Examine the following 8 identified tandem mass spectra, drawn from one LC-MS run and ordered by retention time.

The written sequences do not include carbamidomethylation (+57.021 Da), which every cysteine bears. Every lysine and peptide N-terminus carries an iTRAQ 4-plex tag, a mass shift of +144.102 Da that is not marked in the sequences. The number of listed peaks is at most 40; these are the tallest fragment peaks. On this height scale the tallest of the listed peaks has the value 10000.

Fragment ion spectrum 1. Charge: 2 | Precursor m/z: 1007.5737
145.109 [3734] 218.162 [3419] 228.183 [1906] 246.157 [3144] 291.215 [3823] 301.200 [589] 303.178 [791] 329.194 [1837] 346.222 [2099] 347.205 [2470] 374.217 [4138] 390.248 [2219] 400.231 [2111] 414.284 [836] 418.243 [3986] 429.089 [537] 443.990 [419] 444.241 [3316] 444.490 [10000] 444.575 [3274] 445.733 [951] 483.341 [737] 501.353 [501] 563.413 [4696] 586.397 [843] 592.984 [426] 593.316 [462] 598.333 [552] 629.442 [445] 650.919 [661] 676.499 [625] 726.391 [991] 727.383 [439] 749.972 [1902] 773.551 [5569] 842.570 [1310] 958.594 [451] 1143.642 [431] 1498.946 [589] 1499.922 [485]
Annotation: [(291.22, "y1"), (563.41, "y2"), (676.50, "y3"), (773.55, "y4"), (246.16, "b1"), (347.21, "b2"), (418.24, "b3"), (842.57, "y5-H3PO4"), (586.40, "y7-H3PO4²⁺"), (650.92, "y8-H3PO4²⁺"), (1498.95, "y10-H3PO4"), (749.97, "y10-H3PO4²⁺"), (329.19, "b2-H2O"), (400.23, "b3-H2O"), (598.33, "b5-H2O"), (218.16, "a1"), (390.25, "a3"), (958.59, "precursor-H3PO4²⁺"), (483.34, "int PLK"), (145.11, "intact tag")]
Plausible peptides:
1) TTAPTEGKS[Phospho]PLKK: firm
Molecular formula: C75[13C]12H153N20[15N]4O27P
Calculated monoisotopic mass: 2013.1359 Da
Bonds covered: 7 of 12
Source protein: RNA-binding protein 15 (RBM15, Q96T37)
Precursor neutral mass: 2013.133 Da
Residues whose order the peaks leave open: P4-S9

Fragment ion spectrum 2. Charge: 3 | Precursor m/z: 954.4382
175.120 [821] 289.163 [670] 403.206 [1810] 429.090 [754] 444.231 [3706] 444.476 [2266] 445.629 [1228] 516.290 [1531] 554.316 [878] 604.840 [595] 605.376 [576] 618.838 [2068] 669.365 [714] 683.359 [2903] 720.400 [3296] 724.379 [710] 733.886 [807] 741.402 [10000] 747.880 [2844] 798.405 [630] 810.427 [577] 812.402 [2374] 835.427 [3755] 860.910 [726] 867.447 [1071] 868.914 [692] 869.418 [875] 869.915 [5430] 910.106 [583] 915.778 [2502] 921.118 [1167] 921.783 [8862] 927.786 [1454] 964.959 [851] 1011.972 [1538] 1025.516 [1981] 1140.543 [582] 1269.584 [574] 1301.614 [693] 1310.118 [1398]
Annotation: [(175.12, "y1"), (289.16, "y2"), (403.21, "y3"), (516.29, "y4"), (741.40, "y6"), (605.38, "b3"), (720.40, "b4"), (835.43, "b5"), (554.32, "b6²⁺"), (618.84, "b7²⁺"), (683.36, "b8²⁺"), (747.88, "b9²⁺"), (812.40, "b10²⁺"), (869.92, "b11²⁺"), (724.38, "y6-NH3"), (810.43, "y7-H3PO4"), (867.45, "y8-H3PO4"), (1025.52, "y10-H3PO4"), (1140.54, "y11-H3PO4"), (1269.58, "y12-H3PO4"), (964.96, "y16-H3PO4²⁺"), (860.91, "b11-H2O²⁺"), (1011.97, "b15-H3PO4²⁺"), (921.78, "precursor-H3PO4³⁺")]
Plausible peptides:
1) GMKDDKEEEEDGTGS[Phospho]PQLNNR: firm
Molecular formula: C104[13C]9H186N32[15N]3O47PS
Calculated monoisotopic mass: 2860.2912 Da
Bonds covered: 14 of 20
Source protein: Beta-arrestin-1 (ARRB1, P49407)
Precursor neutral mass: 2860.293 Da
Residues whose order the peaks leave open: G1-K3, G12-S15, P16-Q17

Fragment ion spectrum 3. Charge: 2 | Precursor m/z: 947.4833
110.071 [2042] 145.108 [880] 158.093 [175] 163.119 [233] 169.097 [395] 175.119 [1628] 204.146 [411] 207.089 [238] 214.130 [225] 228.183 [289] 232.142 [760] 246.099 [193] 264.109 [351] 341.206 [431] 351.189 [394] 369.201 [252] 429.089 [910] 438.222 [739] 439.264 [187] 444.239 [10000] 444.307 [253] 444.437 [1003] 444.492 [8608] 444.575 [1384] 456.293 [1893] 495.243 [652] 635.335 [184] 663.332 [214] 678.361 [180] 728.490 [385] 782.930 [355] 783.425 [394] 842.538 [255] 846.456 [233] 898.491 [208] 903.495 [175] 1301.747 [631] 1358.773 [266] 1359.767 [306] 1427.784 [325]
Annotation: [(175.12, "y1"), (456.29, "y4"), (728.49, "y5"), (842.54, "y6"), (1301.75, "y11"), (1358.77, "y12"), (232.14, "b1"), (369.20, "b2"), (158.09, "y1-NH3"), (439.26, "y4-NH3"), (1427.78, "y13-H3PO4"), (782.93, "y14-H3PO4²⁺"), (351.19, "b2-H2O"), (438.22, "b3-H3PO4"), (495.24, "b4-H3PO4"), (663.33, "b6-H3PO4"), (204.15, "a1"), (341.21, "a2"), (898.49, "precursor-H3PO4²⁺"), (110.07, "Imm-H"), (145.11, "intact tag"), (783.43, "y14-H3PO4²⁺ iso1"), (1359.77, "y12 iso1")]
Plausible peptides:
1) SHS[Phospho]GPAGSFNKPAIR: firm
Molecular formula: C74[13C]6H129N24[15N]2O25P
Calculated monoisotopic mass: 1892.9502 Da
Bonds covered: 8 of 14
Source protein: ERBB receptor feedback inhibitor 1 (ERRFI1, Q9UJM3)
Precursor neutral mass: 1892.952 Da
Residues whose order the peaks leave open: P5-F9, P12-I14

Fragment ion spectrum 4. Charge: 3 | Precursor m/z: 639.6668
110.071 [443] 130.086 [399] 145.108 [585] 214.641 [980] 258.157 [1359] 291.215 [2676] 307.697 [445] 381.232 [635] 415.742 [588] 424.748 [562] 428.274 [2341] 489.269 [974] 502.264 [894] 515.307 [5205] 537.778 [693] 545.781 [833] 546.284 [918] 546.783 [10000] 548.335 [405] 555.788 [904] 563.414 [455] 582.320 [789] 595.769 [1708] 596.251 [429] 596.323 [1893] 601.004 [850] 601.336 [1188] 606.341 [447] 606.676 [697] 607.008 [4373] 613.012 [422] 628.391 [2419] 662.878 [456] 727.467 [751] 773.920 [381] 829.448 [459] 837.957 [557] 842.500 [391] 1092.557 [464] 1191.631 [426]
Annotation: [(291.22, "y1"), (428.27, "y2"), (214.64, "y2²⁺"), (515.31, "y3"), (258.16, "y3²⁺"), (628.39, "y4"), (595.77, "b7²⁺"), (307.70, "b3-H3PO4²⁺"), (381.23, "b4-H3PO4²⁺"), (424.75, "b5-H3PO4²⁺"), (489.27, "b6-H3PO4²⁺"), (1092.56, "b7-H3PO4"), (546.78, "b7-H3PO4²⁺"), (1191.63, "b8-H3PO4"), (607.01, "precursor-H3PO4³⁺"), (110.07, "Imm-H"), (145.11, "intact tag")]
Plausible peptides:
1) QKS[Phospho]FSEDVISHK: good
Molecular formula: C73[13C]9H134N20[15N]3O27P
Calculated monoisotopic mass: 1915.9770 Da
Bonds covered: 5 of 11
Source protein: Dystonin (DST, Q03001)
Precursor neutral mass: 1915.979 Da
Residues whose order the peaks leave open: Q1-D7

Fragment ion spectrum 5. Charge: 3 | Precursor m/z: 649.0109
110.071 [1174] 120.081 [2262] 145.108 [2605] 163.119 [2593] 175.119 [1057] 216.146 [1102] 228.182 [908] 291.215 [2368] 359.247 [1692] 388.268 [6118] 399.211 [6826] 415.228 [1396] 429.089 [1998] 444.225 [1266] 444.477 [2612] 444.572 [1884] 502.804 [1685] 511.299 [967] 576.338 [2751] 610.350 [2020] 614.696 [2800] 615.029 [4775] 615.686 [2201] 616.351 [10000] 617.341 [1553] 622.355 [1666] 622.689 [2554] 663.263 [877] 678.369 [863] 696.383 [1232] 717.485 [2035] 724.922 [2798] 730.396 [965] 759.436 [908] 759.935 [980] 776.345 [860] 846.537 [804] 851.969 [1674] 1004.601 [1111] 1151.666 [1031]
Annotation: [(291.22, "y1"), (388.27, "y2"), (717.49, "y4"), (359.25, "y4²⁺"), (846.54, "y5"), (1004.60, "y7"), (502.80, "y7²⁺"), (1151.67, "y8"), (576.34, "y8²⁺"), (724.92, "y11²⁺"), (216.15, "b1"), (759.44, "y12-H3PO4²⁺"), (399.21, "b3-H3PO4"), (663.26, "b5-H2O"), (696.38, "b6-H3PO4"), (776.35, "b6-H2O"), (730.40, "b12-H3PO4²⁺"), (616.35, "precursor-H3PO4³⁺"), (120.08, "Imm-F"), (145.11, "intact tag"), (759.94, "y12-H3PO4²⁺ iso1")]
Plausible peptides:
1) ANS[Phospho]PSLFGTEGKPK: firm
Molecular formula: C75[13C]9H138N20[15N]3O27P
Calculated monoisotopic mass: 1944.0083 Da
Bonds covered: 8 of 13
Source protein: SH3 domain-containing kinase-binding protein 1 (SH3KBP1, Q96B97)
Precursor neutral mass: 1944.011 Da
Residues whose order the peaks leave open: N2-S3, P4-L6, G8-T9, G11-K12

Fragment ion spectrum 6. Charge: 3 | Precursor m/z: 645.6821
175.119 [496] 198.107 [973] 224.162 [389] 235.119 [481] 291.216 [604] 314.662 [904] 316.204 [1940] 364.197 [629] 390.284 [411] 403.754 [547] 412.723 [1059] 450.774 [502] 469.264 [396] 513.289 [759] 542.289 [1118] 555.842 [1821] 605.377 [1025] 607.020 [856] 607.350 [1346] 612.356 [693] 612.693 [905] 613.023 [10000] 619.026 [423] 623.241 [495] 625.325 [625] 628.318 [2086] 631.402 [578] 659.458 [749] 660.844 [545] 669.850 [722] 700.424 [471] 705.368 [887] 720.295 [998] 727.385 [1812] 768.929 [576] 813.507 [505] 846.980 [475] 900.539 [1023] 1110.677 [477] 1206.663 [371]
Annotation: [(175.12, "y1"), (224.16, "y2²⁺"), (631.40, "y4"), (316.20, "y4²⁺"), (513.29, "b3"), (628.32, "b4"), (314.66, "b4²⁺"), (727.39, "b5"), (364.20, "b5²⁺"), (412.72, "b6²⁺"), (469.26, "b7²⁺"), (700.42, "y5-H3PO4"), (813.51, "y6-H3PO4"), (900.54, "y7-H3PO4"), (450.77, "y7-H3PO4²⁺"), (1110.68, "y9-H3PO4"), (555.84, "y9-H3PO4²⁺"), (605.38, "y10-H3PO4²⁺"), (768.93, "y13-H3PO4²⁺"), (1206.66, "b10-H3PO4"), (613.02, "precursor-H3PO4³⁺")]
Plausible peptides:
1) RPDDVPLSLS[Phospho]PSKR: firm
Molecular formula: C75[13C]6H140N23[15N]2O27P
Calculated monoisotopic mass: 1934.0230 Da
Bonds covered: 8 of 13
Source protein: Leucine-rich repeat and WD repeat-containing protein 1 (LRWD1, Q9UFC0)
Precursor neutral mass: 1934.024 Da
Residues whose order the peaks leave open: R1-D3, S8-S10, P11-S12

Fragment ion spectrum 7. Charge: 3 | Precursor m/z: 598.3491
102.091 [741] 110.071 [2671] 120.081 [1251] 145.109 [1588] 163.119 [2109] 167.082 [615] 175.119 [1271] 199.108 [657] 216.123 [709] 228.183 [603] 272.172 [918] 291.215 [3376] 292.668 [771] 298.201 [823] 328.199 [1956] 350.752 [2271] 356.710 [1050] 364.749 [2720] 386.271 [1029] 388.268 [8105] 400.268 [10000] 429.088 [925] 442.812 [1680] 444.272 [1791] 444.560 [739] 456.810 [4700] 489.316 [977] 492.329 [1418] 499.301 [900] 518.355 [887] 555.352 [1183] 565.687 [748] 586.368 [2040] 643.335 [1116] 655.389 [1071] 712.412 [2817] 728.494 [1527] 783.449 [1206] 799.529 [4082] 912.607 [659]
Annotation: [(291.22, "y1"), (388.27, "y2"), (489.32, "y3"), (586.37, "y4"), (518.36, "b2"), (728.49, "b4"), (364.75, "b4²⁺"), (799.53, "b5"), (400.27, "b5²⁺"), (912.61, "b6"), (456.81, "b6²⁺"), (492.33, "b7²⁺"), (655.39, "y5-H3PO4"), (328.20, "y5-H3PO4²⁺"), (712.41, "y6-H3PO4"), (356.71, "y6-H3PO4²⁺"), (783.45, "y7-H3PO4"), (555.35, "b9-H3PO4²⁺"), (565.69, "precursor-H3PO4³⁺"), (199.11, "int TP"), (145.11, "intact tag")]
Plausible peptides:
1) KTPLALAGS[Phospho]PTPK: firm
Molecular formula: C70[13C]9H138N18[15N]3O23P
Calculated monoisotopic mass: 1792.0225 Da
Bonds covered: 9 of 12
Source protein: Protein Wiz (WIZ, O95785)
Precursor neutral mass: 1792.025 Da
Residues whose order the peaks leave open: K1-T2, P3-L4, G8-S9

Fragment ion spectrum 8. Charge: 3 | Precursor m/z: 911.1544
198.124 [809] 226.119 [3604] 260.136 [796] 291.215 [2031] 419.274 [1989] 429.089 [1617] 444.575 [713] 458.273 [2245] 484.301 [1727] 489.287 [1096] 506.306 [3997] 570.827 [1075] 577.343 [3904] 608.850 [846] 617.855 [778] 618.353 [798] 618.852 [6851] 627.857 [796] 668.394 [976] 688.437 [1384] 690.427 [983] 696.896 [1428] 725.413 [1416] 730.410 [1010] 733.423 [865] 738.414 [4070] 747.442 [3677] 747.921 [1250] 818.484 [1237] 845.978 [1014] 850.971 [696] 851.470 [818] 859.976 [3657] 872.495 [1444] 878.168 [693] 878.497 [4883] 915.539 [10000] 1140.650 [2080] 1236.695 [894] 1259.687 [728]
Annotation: [(291.22, "y1"), (419.27, "y3"), (506.31, "y4"), (577.34, "y5"), (690.43, "y6"), (747.44, "y7"), (818.48, "y8"), (915.54, "y9"), (458.27, "y9²⁺"), (1140.65, "y11"), (570.83, "y11²⁺"), (260.14, "b1"), (688.44, "b3"), (484.30, "b6-H3PO4²⁺"), (618.85, "b9-H3PO4²⁺"), (696.90, "b11-H3PO4²⁺"), (859.98, "b14-H3PO4²⁺"), (878.50, "precursor-H3PO4³⁺"), (198.12, "int PQ-CO"), (226.12, "int PQ")]
Plausible peptides:
1) DKRPLS[Phospho]GPDVGTPQPAGLASGAK: firm
Molecular formula: C107[13C]9H196N32[15N]3O38P
Calculated monoisotopic mass: 2730.4431 Da
Bonds covered: 11 of 22
Source protein: Serine/threonine-protein kinase PAK 4 (PAK4, O96013)
Precursor neutral mass: 2730.441 Da
Residues whose order the peaks leave open: K2-R3, P4-T12, P13-Q14, G21-A22

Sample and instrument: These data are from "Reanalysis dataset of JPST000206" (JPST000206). The origin of the sample is Homo sapiens. IMAC phosphopeptide enrichment, iTRAQ labelling (metastatic 116/117, parent 114/115), SCX fractionation, reversed-phase LC-MS/MS on LTQ Orbitrap Velos with HCD or CID fragmentation. Recorded for this sample: strain: HCT116; material: cells; extract: IMAC phosphopeptide enrichment; itraq mix: metastatic clone (116, 117) and non-metastatic parent clone (114, 115). Proteolysis: trypsin. What were the spectra measured on? LTQ Orbitrap Velos.